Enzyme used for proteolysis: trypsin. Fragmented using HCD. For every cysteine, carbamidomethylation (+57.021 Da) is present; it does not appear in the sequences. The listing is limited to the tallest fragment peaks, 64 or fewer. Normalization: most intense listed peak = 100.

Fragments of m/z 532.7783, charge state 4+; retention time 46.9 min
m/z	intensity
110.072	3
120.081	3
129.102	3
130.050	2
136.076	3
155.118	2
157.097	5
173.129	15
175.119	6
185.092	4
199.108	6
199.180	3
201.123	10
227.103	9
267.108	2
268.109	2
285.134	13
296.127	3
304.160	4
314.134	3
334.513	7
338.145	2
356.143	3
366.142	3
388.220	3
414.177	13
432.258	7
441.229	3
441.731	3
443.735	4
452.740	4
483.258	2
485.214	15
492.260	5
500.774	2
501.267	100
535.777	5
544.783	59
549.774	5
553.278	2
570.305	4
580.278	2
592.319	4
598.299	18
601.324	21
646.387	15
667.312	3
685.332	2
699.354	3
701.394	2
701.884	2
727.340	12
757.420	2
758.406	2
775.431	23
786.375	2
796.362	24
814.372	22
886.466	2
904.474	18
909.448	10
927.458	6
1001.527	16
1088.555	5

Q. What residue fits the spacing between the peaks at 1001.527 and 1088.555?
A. Taking the difference yields 87.028, in agreement with serine (S), residue mass 87.032.

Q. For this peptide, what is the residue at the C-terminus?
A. Arginine, written R.

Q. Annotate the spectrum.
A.
110.072 → Imm-H
120.081 → Imm-F
157.097 → SP-CO internal
173.129 → SI-CO internal
175.119 → y1
185.092 → SP internal
199.108 → PQ(deam)-CO internal
201.123 → SI internal
227.103 → PQ(deam) internal
267.108 → HE internal
285.134 → b2
296.127 → SPQ(deam)-H2O internal
304.160 → y2
314.134 → SPQ(deam) internal
334.513 → y8^3
338.145 → HEA internal
356.143 → PQ(deam)E internal
388.220 → y6^2
414.177 → b3
432.258 → y3
443.735 → y7-H2O^2
452.740 → y7^2
485.214 → b4
492.260 → y8-H2O^2
501.267 → y8^2
535.777 → y9-H2O^2
544.783 → y9^2
570.305 → a5
592.319 → y10-H2O^2
598.299 → b5
601.324 → y10^2
646.387 → y5
727.340 → b6
757.420 → y6-H2O
758.406 → y6-NH3
775.431 → y6
786.375 → a7
796.362 → b7-H2O
814.372 → b7
886.466 → y7-H2O
904.474 → y7
909.448 → b8-H2O
927.458 → b8
1001.527 → y8
1088.555 → y9

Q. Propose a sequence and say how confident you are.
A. FHEALESILSPQ(deam)ETLKER
Probability: 99%

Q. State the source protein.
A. Mitochondrial genome maintenance exonuclease 1 (MGME1, Q9BQP7), residues 179 to 196.

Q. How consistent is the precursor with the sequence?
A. Computed m/z 532.7785, giving -0.3 ppm error.

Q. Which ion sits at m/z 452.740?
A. m/z: 452.740 | Ion: y7^2 | Description: the last 7 residues (QETLKER), charge 2+

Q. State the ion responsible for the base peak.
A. The peak at m/z 501.267 comes from y8^2, that is, the last 8 residues (PQETLKER), charge 2+.